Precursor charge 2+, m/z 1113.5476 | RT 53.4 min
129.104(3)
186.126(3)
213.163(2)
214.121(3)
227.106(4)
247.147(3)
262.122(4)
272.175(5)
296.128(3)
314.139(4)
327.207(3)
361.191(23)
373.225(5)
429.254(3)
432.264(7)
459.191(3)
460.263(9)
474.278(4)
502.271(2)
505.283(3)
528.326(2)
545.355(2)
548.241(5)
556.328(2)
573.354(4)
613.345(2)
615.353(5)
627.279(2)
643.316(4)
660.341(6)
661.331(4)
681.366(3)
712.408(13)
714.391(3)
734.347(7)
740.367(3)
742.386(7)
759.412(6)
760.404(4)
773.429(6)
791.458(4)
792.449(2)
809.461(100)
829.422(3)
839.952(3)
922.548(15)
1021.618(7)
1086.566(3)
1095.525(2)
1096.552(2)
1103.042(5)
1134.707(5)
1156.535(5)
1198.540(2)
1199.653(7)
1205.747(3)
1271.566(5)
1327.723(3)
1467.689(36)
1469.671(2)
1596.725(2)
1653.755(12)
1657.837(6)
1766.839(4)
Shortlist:
1. VFNVLGEPVDNN(-nh3)GDISAETPR [doubtful]
2. VFNVLGEPVDN(-nh3)NGDISAETPR [doubtful]
Measured neutral mass: 2225.081 Da
Peak assignments (best match): 272.175 = y2; 373.225 = y3; 502.271 = y4; 660.341 = y6; 773.429 = y7; 1156.535 = y11; 1271.566 = y12; 1467.689 = y14; 734.347 = y14^2; 1596.725 = y15; 1653.755 = y16; 1766.839 = y17; 247.147 = b2; 361.191 = b3; 460.263 = b4; 759.412 = b7; 643.316 = y6-NH3; 627.279 = y12-H2O^2; 613.345 = b6-NH3; 742.386 = b7-NH3; 432.264 = a4; 327.207 = internal NVL; 474.278 = internal FNVL

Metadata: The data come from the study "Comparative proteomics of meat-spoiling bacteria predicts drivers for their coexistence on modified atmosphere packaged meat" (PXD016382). enzyme=trypsin. Fragmentation: HCD; instrument: Q Exactive HF-X.